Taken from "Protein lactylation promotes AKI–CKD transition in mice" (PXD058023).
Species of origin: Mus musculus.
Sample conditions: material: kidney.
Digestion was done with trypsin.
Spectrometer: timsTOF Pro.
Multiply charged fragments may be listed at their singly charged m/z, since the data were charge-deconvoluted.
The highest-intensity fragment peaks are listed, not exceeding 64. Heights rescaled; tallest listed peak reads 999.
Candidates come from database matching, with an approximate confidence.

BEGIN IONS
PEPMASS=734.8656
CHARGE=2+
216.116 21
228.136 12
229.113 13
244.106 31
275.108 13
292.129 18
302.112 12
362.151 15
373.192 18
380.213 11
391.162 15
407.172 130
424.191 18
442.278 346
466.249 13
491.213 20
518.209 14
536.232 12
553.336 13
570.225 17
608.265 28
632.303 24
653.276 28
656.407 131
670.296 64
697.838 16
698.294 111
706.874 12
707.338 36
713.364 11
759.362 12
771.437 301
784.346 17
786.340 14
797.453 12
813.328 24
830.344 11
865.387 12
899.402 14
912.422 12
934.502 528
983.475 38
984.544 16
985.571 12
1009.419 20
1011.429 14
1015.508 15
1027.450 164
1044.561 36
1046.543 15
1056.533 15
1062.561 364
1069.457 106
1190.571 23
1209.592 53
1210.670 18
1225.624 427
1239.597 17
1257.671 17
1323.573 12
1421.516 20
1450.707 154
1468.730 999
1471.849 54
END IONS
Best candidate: GWYQYDK(+86.04)PLGR (prob. 90%)
Modified residues: hydroxyisobutyrylation on K7
Chemical formula: C69H97N17O19
Theoretical neutral mass: 1467.7147 Da
Mass error: +1.3 ppm
Bond coverage: 6 of 10
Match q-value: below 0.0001
Protein: Peroxisomal bifunctional enzyme (Ehhadh, Q9DBM2)
Residues: 573-583
Taxon: Mus musculus
Observed mass: 1467.717 Da
Order not shown by the fragments: G1-W2, P8-R11
Interpreted peaks: {"y4": 442.28, "y5": 656.41, "y6": 771.44, "y7": 934.50, "y8": 1062.56, "y9": 1225.62, "b2": 244.11, "b3": 407.17, "b5": 698.29, "b6": 813.33, "b7": 1027.45, "y10-NH3^2": 697.84, "b4-NH3": 518.21, "a2": 216.12, "a5": 670.30, "precursor": 1468.73, "int YQ": 292.13, "int YQYD": 570.23}